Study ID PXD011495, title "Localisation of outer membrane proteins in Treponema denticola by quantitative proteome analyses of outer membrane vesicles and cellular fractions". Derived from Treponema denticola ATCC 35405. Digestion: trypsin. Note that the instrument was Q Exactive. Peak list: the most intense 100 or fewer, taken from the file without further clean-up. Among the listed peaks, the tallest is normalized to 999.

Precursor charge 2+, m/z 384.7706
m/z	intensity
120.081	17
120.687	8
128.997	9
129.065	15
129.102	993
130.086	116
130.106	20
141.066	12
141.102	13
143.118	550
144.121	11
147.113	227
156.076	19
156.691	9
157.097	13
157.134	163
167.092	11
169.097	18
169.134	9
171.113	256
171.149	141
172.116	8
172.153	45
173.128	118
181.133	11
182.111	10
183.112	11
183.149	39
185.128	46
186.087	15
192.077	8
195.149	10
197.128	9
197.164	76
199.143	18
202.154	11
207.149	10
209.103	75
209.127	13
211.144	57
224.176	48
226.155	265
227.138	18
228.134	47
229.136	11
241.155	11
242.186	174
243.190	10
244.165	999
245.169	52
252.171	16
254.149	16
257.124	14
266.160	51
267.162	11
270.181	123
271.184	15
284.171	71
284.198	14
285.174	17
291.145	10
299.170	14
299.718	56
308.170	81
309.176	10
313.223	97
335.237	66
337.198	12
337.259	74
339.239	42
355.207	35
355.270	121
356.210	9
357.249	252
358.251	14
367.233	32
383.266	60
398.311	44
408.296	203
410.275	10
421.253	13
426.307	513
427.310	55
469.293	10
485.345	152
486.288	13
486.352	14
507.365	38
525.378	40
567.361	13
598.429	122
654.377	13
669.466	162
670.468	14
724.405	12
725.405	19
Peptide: VALKLPK (99%)
Modifications: none
Monoisotopic mass: 767.5269 Da
Mass error: -0.3 ppm
From protein: Conserved domain protein (TDE_2737, Q73J39)
Observed mass: 767.527 Da
Annotated peaks: y1 = 147.11; y2 = 244.17; y3 = 357.25; y4 = 485.35; y5 = 598.43; y5^2 = 299.72; y6 = 669.47; y6^2 = 335.24; b2 = 171.11; b3 = 284.20; b5 = 525.38; y1-H2O = 129.10; y1-NH3 = 130.09; y2-H2O = 226.16; y2-NH3 = 227.14; y3-H2O = 339.24; b5-H2O = 507.37; a2 = 143.12; internal-AL-CO = 157.13; internal-LP-CO = 183.15; internal-AL = 185.13; internal-LP = 211.14; internal-LK = 242.19; internal-ALK = 313.22; internal-LKL = 355.27; internal-ALKL = 426.31; y1-H2O 13C = 130.11; a2 13C = 144.12; b2 13C = 172.12; internal-LK 13C = 243.19; y2 13C = 245.17; y3 13C = 358.25; internal-ALKL 13C = 427.31; y4 13C = 486.35; y6 13C = 670.47